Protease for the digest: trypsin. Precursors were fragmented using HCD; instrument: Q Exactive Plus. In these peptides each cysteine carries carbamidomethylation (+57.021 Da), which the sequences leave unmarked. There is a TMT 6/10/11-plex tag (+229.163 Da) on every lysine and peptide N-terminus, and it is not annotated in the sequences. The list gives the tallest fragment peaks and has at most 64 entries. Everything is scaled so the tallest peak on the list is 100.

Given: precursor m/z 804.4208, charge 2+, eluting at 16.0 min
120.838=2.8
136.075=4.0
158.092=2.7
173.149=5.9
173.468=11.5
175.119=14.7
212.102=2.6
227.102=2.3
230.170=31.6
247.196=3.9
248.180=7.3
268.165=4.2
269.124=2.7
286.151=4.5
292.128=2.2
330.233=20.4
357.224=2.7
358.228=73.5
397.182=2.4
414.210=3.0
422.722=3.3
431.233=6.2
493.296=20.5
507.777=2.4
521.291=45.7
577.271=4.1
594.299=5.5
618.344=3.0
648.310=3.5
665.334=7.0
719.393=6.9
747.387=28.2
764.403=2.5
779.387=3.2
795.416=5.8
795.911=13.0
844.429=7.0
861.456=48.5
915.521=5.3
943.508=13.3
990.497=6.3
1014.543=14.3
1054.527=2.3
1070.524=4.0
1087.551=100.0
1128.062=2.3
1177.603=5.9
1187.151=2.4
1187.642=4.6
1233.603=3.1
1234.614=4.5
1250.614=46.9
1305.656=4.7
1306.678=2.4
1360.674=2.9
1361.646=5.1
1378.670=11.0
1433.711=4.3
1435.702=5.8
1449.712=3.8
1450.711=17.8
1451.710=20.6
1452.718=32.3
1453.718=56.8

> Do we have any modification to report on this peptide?
Modifications to report: none.

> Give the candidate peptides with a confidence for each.
QYPEPVAYGAQR (99%)

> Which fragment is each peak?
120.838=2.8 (?)
136.075=4.0 (immonium Y)
158.092=2.7 (y1-NH3)
173.149=5.9 (?)
173.468=11.5 (?)
175.119=14.7 (y1)
212.102=2.6 (?)
227.102=2.3 (internal PE)
230.170=31.6 (intact tag)
247.196=3.9 (?)
248.180=7.3 (?)
268.165=4.2 (internal PVA)
269.124=2.7 (?)
286.151=4.5 (y2-NH3)
292.128=2.2 (internal AYG)
330.233=20.4 (a1)
357.224=2.7 (?)
358.228=73.5 (b1)
397.182=2.4 (?)
414.210=3.0 (y4-NH3)
422.722=3.3 (y8-NH3^2+)
431.233=6.2 (y4)
493.296=20.5 (a2)
507.777=2.4 (?)
521.291=45.7 (b2)
577.271=4.1 (y5-NH3)
594.299=5.5 (y5)
618.344=3.0 (b3)
648.310=3.5 (y6-NH3)
665.334=7.0 (y6)
719.393=6.9 (a4)
747.387=28.2 (b4)
764.403=2.5 (y7)
779.387=3.2 (?)
795.416=5.8 (precursor-H2O^2+)
795.911=13.0 (precursor-NH3^2+)
844.429=7.0 (?)
861.456=48.5 (y8)
915.521=5.3 (?)
943.508=13.3 (b6)
990.497=6.3 (y9)
1014.543=14.3 (b7)
1054.527=2.3 (?)
1070.524=4.0 (y10-NH3)
1087.551=100.0 (y10)
1128.062=2.3 (?)
1177.603=5.9 (b8)
1187.151=2.4 (?)
1187.642=4.6 (?)
1233.603=3.1 (?)
1234.614=4.5 (?)
1250.614=46.9 (y11)
1305.656=4.7 (b10)
1306.678=2.4 (?)
1360.674=2.9 (?)
1361.646=5.1 (?)
1378.670=11.0 (?)
1433.711=4.3 (b11)
1435.702=5.8 (?)
1449.712=3.8 (?)
1450.711=17.8 (?)
1451.710=20.6 (?)
1452.718=32.3 (?)
1453.718=56.8 (?)

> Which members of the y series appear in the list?
y1, y4, y5, y6, y7, y8, y9, y10 and y11.